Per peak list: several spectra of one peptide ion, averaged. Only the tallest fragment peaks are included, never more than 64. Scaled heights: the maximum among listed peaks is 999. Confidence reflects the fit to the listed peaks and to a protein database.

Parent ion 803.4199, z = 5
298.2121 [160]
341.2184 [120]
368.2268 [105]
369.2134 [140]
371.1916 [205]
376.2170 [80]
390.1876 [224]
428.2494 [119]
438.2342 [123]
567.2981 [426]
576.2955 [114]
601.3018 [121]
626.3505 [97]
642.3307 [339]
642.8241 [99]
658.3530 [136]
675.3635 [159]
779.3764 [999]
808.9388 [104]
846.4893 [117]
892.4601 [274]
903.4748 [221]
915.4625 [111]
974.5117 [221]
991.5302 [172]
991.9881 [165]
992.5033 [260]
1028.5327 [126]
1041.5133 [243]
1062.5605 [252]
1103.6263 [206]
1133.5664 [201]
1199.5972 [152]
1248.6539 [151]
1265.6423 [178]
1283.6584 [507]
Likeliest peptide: LAIVIDDFGYRPHNENQVLAMPSAISVAVLPDSPHAR
Match probability: 0.90
PTMs: none | Theoretical neutral mass: 4012.0629 Da | Bonds covered: 11 of 36 | Organism: Escherichia coli
Annotated peaks:
m/z 298.2121: b3
m/z 341.2184: internal QVL
m/z 369.2134: internal PSAI
m/z 390.1876: y7^2
m/z 567.2981: y5
m/z 779.3764: y7
m/z 808.9388: y16^2
m/z 892.4601: y8
m/z 974.5117: y9-NH3
m/z 991.5302: y9
m/z 991.9881: b17^2
m/z 992.5033: b17^2 iso1
m/z 1041.5133: b18^2
m/z 1062.5605: y10
m/z 1133.5664: b20^2
m/z 1248.6539: y12

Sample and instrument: Source organism: Escherichia coli. MS2 fragmentation method: HCD.